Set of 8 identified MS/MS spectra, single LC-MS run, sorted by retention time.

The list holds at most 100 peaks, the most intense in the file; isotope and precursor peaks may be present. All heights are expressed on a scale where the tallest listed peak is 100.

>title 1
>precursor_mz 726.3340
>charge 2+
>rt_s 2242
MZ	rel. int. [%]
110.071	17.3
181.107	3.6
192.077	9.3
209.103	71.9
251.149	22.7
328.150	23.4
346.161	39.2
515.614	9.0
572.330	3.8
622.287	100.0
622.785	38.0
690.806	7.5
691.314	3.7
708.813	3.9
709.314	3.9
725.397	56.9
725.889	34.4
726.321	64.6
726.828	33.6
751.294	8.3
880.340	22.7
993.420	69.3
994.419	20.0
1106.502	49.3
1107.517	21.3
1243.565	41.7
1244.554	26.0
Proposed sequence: AHHLLEQC(+57.02)C(+57.02)QR
P(correct): 99%
Precursor error: -1.6 ppm
Residues the ladder does not order: A1-H2, Q7-R11
Explained peaks: [(110.071, "immonium H"), (181.107, "a2"), (209.103, "b2"), (251.149, "internal HL"), (328.150, "b3-H2O"), (346.161, "b3"), (572.330, "b5"), (622.287, "y9++"), (622.785, "y9++ M+1"), (751.294, "y5"), (880.340, "y6"), (993.420, "y7"), (994.419, "y7 M+1"), (1106.502, "y8"), (1243.565, "y9")]

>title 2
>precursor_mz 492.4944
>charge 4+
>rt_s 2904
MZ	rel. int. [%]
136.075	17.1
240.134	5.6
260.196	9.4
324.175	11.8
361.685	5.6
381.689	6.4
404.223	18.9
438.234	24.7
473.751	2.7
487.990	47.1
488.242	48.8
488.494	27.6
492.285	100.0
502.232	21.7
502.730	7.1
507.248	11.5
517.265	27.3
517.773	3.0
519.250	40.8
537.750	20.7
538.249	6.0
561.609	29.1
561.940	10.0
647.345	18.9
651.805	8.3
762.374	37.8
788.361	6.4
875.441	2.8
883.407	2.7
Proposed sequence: QGVYRGSGESALDKDQTR
P(correct): 99%
Precursor error: -1.0 ppm
Residues the ladder does not order: Q1-V3, R5-E9, Q16-R18
Explained peaks: [(136.075, "immonium Y"), (324.175, "y5++"), (381.689, "y6++"), (404.223, "y3"), (438.234, "y7++"), (473.751, "y8++"), (487.990, "prec-H2O++++"), (488.242, "prec-NH3++++"), (488.494, "prec-NH3++++ M+1"), (502.232, "y4-NH3"), (507.248, "y14+++"), (517.265, "y9++"), (519.250, "y4"), (537.750, "b11-H2O++"), (538.249, "b11-H2O++ M+1"), (561.609, "y15+++"), (561.940, "y15+++ M+1"), (647.345, "y5"), (651.805, "b13-H2O++"), (762.374, "y6"), (788.361, "b8-NH3"), (875.441, "y7")]

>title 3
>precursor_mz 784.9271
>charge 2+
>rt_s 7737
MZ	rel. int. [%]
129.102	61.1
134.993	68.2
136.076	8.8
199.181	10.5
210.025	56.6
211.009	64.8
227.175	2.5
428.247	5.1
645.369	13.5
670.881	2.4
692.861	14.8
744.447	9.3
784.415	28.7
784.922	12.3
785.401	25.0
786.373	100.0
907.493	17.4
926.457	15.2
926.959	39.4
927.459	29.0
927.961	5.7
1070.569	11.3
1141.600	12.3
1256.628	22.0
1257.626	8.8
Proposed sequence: ALKDAYYVAIQSAR
P(correct): 99%
Precursor error: +2.4 ppm
Residues the ladder does not order: A1-L2, A9-R14
Explained peaks: [(136.076, "immonium Y"), (428.247, "b4"), (645.369, "y6"), (692.861, "y12++"), (744.447, "y7"), (784.922, "prec++"), (907.493, "y8"), (1070.569, "y9"), (1141.600, "y10"), (1256.628, "y11"), (1257.626, "y11 M+1")]

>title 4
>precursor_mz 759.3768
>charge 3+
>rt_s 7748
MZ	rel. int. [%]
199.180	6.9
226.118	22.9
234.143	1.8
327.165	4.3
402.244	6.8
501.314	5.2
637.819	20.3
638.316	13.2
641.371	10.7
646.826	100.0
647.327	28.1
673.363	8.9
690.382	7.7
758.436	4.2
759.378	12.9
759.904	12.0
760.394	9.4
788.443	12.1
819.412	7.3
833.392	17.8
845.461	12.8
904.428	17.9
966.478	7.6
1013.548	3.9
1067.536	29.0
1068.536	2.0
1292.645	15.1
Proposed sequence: SRGIQVFGPASGSQAC(+57.02)GDVGLGR
P(correct): 90%
Precursor error: -1.8 ppm
Residues the ladder does not order: S1-V6, P9-A10, S11-Q14, G17-D18, G20-R23
Explained peaks: [(226.118, "internal GPA"), (402.244, "y4"), (501.314, "y5"), (641.371, "b6"), (673.363, "y7"), (759.378, "prec+++"), (788.443, "b7"), (833.392, "y8"), (845.461, "b8"), (904.428, "y9"), (1013.548, "b10")]

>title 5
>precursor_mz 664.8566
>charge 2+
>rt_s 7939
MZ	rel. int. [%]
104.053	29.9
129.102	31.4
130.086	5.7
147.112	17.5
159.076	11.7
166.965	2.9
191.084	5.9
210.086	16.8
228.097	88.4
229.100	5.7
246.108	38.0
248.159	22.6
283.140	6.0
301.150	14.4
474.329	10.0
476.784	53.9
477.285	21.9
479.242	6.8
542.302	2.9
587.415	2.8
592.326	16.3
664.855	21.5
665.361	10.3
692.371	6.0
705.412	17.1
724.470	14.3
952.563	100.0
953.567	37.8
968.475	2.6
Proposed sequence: ASSMPMHILLTK
P(correct): 99%
Precursor error: -0.4 ppm
Residues the ladder does not order: A1-S2, P5-M6
Explained peaks: [(104.053, "immonium M"), (129.102, "y1-H2O"), (130.086, "y1-NH3"), (147.112, "y1"), (159.076, "b2"), (228.097, "b3-H2O"), (229.100, "internal MP"), (246.108, "b3"), (248.159, "y2"), (474.329, "y4"), (476.784, "y8++"), (477.285, "y8++ M+1"), (479.242, "internal PMHI"), (542.302, "y9++"), (587.415, "y5"), (592.326, "internal PMHIL"), (664.855, "prec++"), (665.361, "prec++ M+1"), (705.412, "internal PMHILL"), (724.470, "y6"), (952.563, "y8"), (953.567, "y8 M+1"), (968.475, "b9")]

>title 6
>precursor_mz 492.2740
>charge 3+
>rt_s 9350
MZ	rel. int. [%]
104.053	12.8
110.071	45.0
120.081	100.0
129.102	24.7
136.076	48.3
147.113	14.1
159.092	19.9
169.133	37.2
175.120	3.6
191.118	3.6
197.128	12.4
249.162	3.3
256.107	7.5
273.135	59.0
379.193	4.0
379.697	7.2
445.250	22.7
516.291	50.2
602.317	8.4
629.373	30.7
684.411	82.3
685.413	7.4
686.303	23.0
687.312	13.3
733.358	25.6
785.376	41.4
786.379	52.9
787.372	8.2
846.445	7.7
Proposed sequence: KDSSLAMLLAAQAR
P(correct): 90%
Precursor error: +1.9 ppm
Residues the ladder does not order: K1-A6, A11-A13
Explained peaks: [(104.053, "immonium M"), (175.120, "y1"), (445.250, "y4"), (516.291, "y5"), (602.317, "b6"), (629.373, "y6"), (733.358, "b7"), (846.445, "b8")]

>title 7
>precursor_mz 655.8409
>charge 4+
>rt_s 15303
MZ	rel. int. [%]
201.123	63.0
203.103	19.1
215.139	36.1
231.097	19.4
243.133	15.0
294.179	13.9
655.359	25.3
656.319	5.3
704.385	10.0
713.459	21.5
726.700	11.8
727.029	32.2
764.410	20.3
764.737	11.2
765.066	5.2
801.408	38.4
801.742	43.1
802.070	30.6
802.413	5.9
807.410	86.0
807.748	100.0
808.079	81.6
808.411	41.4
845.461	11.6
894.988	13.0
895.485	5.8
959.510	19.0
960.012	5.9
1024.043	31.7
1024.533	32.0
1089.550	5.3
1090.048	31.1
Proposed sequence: TVELMEEVAKRVEQQGIEAWFK
P(correct): 90%
Precursor error: -0.8 ppm
Residues the ladder does not order: T1-V2, A9-W20, F21-K22
Explained peaks: [(201.123, "b2"), (215.139, "internal EL-CO"), (243.133, "internal EL"), (294.179, "y2"), (726.700, "y18+++"), (764.410, "y19+++"), (801.408, "y13-NH3++"), (807.410, "y20+++"), (807.748, "y20+++ M+1"), (808.079, "y20+++ M+2"), (808.411, "y20+++ M+3"), (845.461, "y14++"), (894.988, "y15++"), (895.485, "y15++ M+1"), (959.510, "y16++"), (960.012, "y16++ M+1"), (1024.043, "y17++"), (1089.550, "y18++")]

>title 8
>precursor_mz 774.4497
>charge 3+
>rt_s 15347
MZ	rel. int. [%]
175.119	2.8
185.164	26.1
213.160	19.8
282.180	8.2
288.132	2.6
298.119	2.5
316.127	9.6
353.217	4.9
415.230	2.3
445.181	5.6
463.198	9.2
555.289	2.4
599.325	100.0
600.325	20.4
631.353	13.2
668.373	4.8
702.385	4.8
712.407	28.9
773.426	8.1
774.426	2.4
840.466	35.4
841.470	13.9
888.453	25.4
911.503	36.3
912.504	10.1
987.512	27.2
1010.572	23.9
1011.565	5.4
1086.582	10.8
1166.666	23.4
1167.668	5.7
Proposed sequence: IVSAPFAVLGSIGVVAQLPNVNR
P(correct): 90%
Precursor error: +0.2 ppm
Residues the ladder does not order: I1-V2, S3-I12, G13-V14, P19-N22
Explained peaks: [(175.119, "y1"), (185.164, "a2"), (213.160, "b2"), (282.180, "b3-H2O"), (353.217, "b4-H2O"), (415.230, "internal PFAV"), (599.325, "y5"), (600.325, "y5 M+1"), (668.373, "b7-H2O"), (712.407, "y6"), (840.466, "y7"), (841.470, "y7 M+1"), (911.503, "y8"), (912.504, "y8 M+1"), (1010.572, "y9"), (1166.666, "y11"), (1167.668, "y11 M+1")]

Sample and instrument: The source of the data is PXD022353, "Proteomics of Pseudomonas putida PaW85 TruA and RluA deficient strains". Source organism: Pseudomonas putida KT2440. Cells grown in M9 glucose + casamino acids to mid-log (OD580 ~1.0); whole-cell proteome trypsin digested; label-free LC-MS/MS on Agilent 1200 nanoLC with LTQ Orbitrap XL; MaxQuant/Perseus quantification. The sample: strain: PaW85 (KT2440 isogenic); material: whole cells; genotype: truA deletion; medium: M9 glucose + casamino acids; time: mid-log phase. Proteins were proteolysed with trypsin. Instrument = LTQ Orbitrap XL.